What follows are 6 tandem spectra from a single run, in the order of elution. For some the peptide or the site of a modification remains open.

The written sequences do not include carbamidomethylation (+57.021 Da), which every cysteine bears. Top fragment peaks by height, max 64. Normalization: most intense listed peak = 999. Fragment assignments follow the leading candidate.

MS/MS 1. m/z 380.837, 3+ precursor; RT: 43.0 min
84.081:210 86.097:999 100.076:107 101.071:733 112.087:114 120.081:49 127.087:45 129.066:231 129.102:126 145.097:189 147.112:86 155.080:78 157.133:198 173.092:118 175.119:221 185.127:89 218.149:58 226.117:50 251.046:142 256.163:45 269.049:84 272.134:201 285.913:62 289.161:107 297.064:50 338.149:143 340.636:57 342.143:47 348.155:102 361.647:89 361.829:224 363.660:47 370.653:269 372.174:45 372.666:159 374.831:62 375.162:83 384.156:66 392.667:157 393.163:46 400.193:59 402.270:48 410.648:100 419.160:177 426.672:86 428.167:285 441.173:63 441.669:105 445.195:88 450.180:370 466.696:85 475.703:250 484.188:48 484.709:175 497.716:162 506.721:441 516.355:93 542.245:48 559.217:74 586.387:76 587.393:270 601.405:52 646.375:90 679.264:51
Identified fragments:
  175.119 y1
  289.161 y2
  342.143 y6 2+
  392.667 y7 2+
  450.180 y8 2+
  506.721 y9 2+
  338.149 y9 3+
  542.245 y10 2+
  361.829 y10 3+
  129.066 b2
  272.134 y2-NH3
  384.156 y7-NH3 2+
  441.173 y8-H2O 2+
  441.669 y8-NH3 2+
  497.716 y9-H2O 2+
  101.071 a2
  374.831 parent-H2O 3+
  375.162 parent-NH3 3+
  145.097 internal TA-CO
  155.080 internal TA-H2O
  157.133 internal AL-CO
  173.092 internal TA
  185.127 internal AL
  86.097 L/I immonium
  112.087 R-NH3 immonium
Call: GALDTAGVENR with a calcium ion in place of two protons (+37.947 Da) (unlocalised) - good, 90%
Measured neutral mass: 1139.489 Da

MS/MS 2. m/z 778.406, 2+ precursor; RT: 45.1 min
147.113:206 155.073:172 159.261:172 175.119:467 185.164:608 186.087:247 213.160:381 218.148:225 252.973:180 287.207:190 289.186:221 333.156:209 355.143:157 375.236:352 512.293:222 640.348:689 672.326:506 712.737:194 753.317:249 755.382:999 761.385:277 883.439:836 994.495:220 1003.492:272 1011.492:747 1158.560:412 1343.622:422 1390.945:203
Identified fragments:
  175.119 y1
  375.236 y3
  512.293 y4
  640.348 y6
  755.382 y7
  883.439 y8
  1011.492 y9
  1158.560 y10
  672.326 y12 2+
  213.160 b2
  185.164 a2
  186.087 internal GQ
  333.156 internal GQF
Call: LVGQFQQN[Deamidated]GAHTVR - firm, 99%
Monoisotopic mass: 1554.7903 Da
Measured neutral mass: 1554.797 Da

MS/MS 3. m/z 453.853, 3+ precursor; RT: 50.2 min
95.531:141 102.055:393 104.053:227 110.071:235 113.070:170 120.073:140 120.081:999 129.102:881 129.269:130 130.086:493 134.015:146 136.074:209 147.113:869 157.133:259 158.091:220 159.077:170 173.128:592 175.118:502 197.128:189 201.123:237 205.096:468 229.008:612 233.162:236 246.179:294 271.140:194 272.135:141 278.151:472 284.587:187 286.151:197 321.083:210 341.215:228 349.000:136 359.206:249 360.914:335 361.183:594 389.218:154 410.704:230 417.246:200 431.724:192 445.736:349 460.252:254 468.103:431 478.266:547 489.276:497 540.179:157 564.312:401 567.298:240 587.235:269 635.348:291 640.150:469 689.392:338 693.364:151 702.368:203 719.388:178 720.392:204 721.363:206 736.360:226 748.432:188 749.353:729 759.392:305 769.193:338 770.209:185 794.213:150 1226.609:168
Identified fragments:
  147.113 y1
  278.151 y2
  478.266 y4
  720.392 y6
  286.151 b2
  468.103 b3
  640.150 b5
  769.193 b6
  129.102 y1-H2O
  130.086 y1-NH3
  460.252 y4-H2O
  102.055 E immonium
  104.053 M immonium
Call: REEGDEISLMK with an iron(III) ion in place of three protons (+52.911 Da) (unlocalised) - good, 90%
Measured neutral mass: 1358.537 Da

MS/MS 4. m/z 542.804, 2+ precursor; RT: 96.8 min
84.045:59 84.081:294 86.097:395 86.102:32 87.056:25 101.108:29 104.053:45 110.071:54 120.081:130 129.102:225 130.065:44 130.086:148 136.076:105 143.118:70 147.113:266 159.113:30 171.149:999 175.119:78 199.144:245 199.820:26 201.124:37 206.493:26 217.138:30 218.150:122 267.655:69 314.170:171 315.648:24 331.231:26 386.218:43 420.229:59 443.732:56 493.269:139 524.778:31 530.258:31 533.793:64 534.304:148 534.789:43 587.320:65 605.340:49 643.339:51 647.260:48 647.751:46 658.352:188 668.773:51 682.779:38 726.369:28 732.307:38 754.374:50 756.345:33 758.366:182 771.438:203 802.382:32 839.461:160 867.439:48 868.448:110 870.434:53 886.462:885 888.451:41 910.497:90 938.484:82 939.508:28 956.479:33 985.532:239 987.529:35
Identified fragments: no ion series assigned
Call: no peptide assigned
Measured neutral mass: 1083.593 Da

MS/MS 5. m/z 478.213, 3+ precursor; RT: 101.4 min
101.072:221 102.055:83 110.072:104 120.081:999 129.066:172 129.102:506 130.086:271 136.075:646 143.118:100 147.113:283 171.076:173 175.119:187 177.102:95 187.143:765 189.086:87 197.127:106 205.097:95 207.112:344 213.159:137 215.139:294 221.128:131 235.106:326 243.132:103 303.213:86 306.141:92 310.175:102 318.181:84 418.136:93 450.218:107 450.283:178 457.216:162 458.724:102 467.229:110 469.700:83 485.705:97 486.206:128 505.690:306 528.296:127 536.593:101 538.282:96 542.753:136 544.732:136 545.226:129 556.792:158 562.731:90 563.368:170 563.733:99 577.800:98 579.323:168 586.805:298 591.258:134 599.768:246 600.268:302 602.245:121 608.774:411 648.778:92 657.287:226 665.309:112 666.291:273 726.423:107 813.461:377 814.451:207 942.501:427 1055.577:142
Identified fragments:
  147.113 y1
  310.175 y2
  458.724 y7 2+
  608.774 y10 2+
  666.291 y11 2+
  129.102 y1-H2O
  130.086 y1-NH3
  542.753 y9-H2O 2+
  599.768 y10-H2O 2+
  600.268 y10-NH3 2+
  657.287 y11-H2O 2+
  189.086 a2
  136.075 Y immonium
Call: TDNADNLLDLYK with a calcium ion in place of two protons (+37.947 Da) (unlocalised) - tentative, 40%
Measured neutral mass: 1431.617 Da

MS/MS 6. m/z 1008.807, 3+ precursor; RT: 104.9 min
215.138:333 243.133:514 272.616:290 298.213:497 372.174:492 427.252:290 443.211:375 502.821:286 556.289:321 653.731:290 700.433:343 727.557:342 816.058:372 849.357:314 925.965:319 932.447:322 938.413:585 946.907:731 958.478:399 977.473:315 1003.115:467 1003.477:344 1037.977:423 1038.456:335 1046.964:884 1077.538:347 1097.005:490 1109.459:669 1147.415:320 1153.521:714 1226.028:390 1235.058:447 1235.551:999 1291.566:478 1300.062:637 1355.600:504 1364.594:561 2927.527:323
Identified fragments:
  1109.459 y10
  946.907 y17 2+
  1046.964 y19 2+
  1153.521 y21 2+
  1235.058 y22 2+
  298.213 b3
  427.252 b4
  556.289 b5
  932.447 b8
  958.478 b17 2+
  938.413 y17-NH3 2+
  1037.977 y19-H2O 2+
  1038.456 y19-NH3 2+
  1226.028 y22-H2O 2+
  1355.600 y24-NH3 2+
  1003.115 parent-NH3 3+
  215.138 internal IE-CO
  243.133 internal IE
  372.174 internal IEE
  1235.551 y22 2+ iso1
Call: ALIEEYNVTVPVAIHLDHGSSFESCAK with a calcium ion in place of two protons (+37.947 Da) (unlocalised) - tentative, 40%
Measured neutral mass: 3023.399 Da

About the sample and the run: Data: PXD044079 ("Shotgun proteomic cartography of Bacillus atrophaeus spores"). The sample analysed here came from Bacillus atrophaeus ATCC 9372. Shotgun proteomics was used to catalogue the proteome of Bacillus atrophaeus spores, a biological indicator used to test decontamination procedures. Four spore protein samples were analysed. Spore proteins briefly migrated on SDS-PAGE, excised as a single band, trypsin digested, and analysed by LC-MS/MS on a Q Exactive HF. The peptides result from digestion with trypsin. MS/MS acquired on Q Exactive HF.